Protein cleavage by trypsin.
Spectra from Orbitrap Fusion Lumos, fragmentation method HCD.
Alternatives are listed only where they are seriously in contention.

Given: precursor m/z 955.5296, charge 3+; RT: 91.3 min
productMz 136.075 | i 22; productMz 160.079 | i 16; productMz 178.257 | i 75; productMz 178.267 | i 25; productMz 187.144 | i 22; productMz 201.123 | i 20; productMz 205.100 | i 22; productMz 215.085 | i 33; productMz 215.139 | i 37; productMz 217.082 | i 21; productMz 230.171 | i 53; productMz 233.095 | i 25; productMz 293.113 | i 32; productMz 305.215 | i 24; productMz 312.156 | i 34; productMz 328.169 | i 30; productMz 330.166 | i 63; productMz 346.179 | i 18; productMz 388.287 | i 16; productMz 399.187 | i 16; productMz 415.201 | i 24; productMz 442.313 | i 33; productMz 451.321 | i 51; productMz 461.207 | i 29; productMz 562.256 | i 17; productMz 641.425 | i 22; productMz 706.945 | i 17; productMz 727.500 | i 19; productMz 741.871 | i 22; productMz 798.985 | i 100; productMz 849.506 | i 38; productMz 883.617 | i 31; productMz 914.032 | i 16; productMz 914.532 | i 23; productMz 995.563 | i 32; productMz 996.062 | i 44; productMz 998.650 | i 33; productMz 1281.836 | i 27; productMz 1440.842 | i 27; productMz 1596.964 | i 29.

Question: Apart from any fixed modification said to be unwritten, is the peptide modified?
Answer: Yes, it carries a TMTpro tag on K19 and a TMTpro tag on K20.

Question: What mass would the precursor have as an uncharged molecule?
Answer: The calculation (m/z − 1.00728) × 3 returns 2863.567 Da.

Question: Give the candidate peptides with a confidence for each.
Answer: MTLDTLSIYETPSMGLLDK(+304.21)K(+304.21) (confidence 0.99)

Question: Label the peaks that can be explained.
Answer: 451.32 is y1 | 883.62 is y2 | 442.31 is y2²⁺ | 998.65 is y3 | 1281.84 is y6 | 641.43 is y6²⁺ | 706.95 is y7²⁺ | 1596.96 is y9 | 798.99 is y9²⁺ | 849.51 is y10²⁺ | 914.03 is y11²⁺ | 995.56 is y12²⁺ | 233.10 is b2 | 346.18 is b3 | 461.21 is b4 | 562.26 is b5 | 215.09 is b2-H2O | 328.17 is b3-H2O | 205.10 is a2 | 187.14 is TL-CO internal | 201.12 is LS internal | 215.14 is TL internal | 217.08 is DT internal | 293.11 is YE internal | 312.16 is TLD-H2O internal | 330.17 is TLD internal | 136.08 is imm Y | 305.22 is whole tag | 914.53 is y11²⁺ iso1 | 996.06 is y12²⁺ iso1

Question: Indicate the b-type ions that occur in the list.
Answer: b2, b3, b4 and b5.

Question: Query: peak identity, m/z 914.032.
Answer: The annotation at m/z 914.032 is y11²⁺, which stands for the last 11 residues (ETPSMGLLDKK), charge 2+.